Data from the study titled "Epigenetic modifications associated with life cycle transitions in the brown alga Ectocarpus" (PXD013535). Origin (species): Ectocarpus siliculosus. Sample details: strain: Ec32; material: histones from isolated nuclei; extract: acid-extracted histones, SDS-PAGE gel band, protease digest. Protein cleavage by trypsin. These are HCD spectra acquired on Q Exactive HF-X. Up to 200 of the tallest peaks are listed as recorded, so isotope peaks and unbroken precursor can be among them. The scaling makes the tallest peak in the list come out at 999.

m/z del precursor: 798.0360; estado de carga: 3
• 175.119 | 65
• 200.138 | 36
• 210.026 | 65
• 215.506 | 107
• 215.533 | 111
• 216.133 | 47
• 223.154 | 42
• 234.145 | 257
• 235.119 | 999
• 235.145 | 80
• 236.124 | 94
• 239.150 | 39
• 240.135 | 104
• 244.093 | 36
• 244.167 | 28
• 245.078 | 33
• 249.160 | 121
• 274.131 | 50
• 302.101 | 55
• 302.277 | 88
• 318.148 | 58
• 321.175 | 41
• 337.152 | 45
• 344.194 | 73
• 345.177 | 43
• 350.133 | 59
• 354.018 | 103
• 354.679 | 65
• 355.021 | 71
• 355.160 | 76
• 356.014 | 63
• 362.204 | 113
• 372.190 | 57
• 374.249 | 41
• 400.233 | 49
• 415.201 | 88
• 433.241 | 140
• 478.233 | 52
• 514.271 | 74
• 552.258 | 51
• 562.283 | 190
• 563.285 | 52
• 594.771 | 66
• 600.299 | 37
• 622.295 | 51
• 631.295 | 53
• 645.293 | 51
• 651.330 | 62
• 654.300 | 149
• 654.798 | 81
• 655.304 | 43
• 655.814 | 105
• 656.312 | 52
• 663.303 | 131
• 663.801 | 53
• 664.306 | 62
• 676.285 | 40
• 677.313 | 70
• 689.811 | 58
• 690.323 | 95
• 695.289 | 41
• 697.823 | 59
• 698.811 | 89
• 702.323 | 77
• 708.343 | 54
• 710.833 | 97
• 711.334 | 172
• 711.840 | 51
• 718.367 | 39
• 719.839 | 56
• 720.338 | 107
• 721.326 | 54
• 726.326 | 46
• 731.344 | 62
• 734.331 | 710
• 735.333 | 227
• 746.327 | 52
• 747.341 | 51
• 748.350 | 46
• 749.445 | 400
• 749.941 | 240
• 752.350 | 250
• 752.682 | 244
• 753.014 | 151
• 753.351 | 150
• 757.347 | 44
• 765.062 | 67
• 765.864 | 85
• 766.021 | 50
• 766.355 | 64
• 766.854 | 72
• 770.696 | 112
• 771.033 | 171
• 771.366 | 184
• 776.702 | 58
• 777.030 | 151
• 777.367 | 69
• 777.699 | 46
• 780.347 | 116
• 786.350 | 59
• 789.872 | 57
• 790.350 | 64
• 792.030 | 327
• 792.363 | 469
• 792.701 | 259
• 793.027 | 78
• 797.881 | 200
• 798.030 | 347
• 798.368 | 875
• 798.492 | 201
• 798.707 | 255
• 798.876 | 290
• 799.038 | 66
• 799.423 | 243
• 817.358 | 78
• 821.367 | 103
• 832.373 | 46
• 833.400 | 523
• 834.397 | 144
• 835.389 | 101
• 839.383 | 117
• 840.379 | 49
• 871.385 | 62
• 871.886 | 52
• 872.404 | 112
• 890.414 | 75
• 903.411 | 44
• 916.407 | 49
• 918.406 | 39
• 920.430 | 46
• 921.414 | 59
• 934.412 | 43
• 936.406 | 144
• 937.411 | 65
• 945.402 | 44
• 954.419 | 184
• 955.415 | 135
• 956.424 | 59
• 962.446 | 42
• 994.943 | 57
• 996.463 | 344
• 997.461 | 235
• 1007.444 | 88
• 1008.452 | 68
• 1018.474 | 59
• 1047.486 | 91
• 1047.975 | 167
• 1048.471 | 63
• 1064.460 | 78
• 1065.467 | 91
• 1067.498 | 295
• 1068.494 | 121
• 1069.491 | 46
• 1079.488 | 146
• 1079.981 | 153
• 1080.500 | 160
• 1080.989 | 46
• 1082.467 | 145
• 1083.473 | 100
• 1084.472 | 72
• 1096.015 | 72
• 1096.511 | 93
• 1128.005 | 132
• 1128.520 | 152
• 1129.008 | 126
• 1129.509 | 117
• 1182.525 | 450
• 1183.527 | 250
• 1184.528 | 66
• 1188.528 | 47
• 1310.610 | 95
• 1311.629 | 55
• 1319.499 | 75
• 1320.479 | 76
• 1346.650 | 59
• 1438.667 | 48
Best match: HPGIM[Oxidation]VGMDQKDAYVGDEAQSK, probability 99%
Formula: C100H158N28O36S2; Calculated monoisotopic mass: 2391.0835 Da; Precursor error: +1.1 ppm; Share of listed intensity explained: 66%; Bond coverage: 18 of 21; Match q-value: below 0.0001; Protein: Actin (ACT1, D7FQK6); Location: 41-62; Taxon: Ectocarpus siliculosus
Assigned peaks:
b2	235.119
precursor^3+ 13C	798.368
y7	734.331
y8	833.400
precursor-H2O^3+ 13C	792.363
y11	1182.525
precursor^3+	798.030
y9	996.463
precursor-H2O^3+	792.030
y10	1067.498
precursor-H2O^3+ 13C2	792.701
y2	234.145
precursor^3+ 13C2	798.707
y11 13C	1183.527
y21^3+	752.350
y21^3+ 13C	752.682
y9 13C	997.461
y7 13C	735.333
y5	562.283
b9	954.419
y13-NH3^2+	711.334
y20^2+ 13C	1079.981
y21^3+ 13C2	753.014
precursor-CH4SO^3+ 13C	777.030
y21^3+ 13C3	753.351
b12-H2O^2+	654.300
y20^2+	1079.488
b10	1082.467
y8 13C	834.397
b9-H2O	936.406
y4	433.241
b9 13C	955.415
y21^2+	1128.005
b12^2+	663.303
y10 13C	1068.494
b8	839.383
b14^2+	780.347
y3	362.204
y12^2+	655.814
b8-H2O	821.367
b10 13C	1083.473
y13-H2O^2+	710.833
y12	1310.610
b2 13C	236.124
y21-CH4SO^2+ 13C	1096.511
b10-NH3	1065.467
y20-CH4SO^2+	1047.486
b13^2+	698.811
int(PGIM[Oxidation])	415.201
b19-NH3^2+	1007.444
b12-H2O^2+ 13C	654.798
y2 13C	235.145
b10-H2O	1064.460
b9-CH4SO	890.414
int(PGIM[Oxidation]V)	514.271
y3-H2O	344.194
y21-CH4SO^2+	1096.015
b10 13C2	1084.472
y6	677.313
precursor-CH4SO^3+ 13C2	777.367
y11 13C2	1184.528
precursor^3+ 13C3	799.038
b9-H2O 13C	937.411
b7^2+	354.679
b12^2+ 13C2	664.306
b6	651.330
y16^2+	871.385
int(DAY)	350.133
b9 13C2	956.424
b10-CH4SO	1018.474
b13-H2O^2+	689.811
precursor-CH4SO^3+	776.702
int(GIM[Oxidation])	318.148
int(DQK)	372.190
y13^2+	719.839
b7	708.343
b12^2+ 13C	663.801
y16^2+ 13C	871.886
y12^2+ 13C	656.312
y5 13C	563.285
y13-NH3^2+ 13C	711.840
b5	552.258
b3-H2O	274.131
b8 13C	840.379
y13	1438.667
y2-H2O	216.133
y10 13C2	1069.491
precursor-CH4SO^3+ 13C3	777.699
b12-H2O^2+ 13C2	655.304
y3-NH3	345.177
int(DQ)	244.093
int(DE)	245.078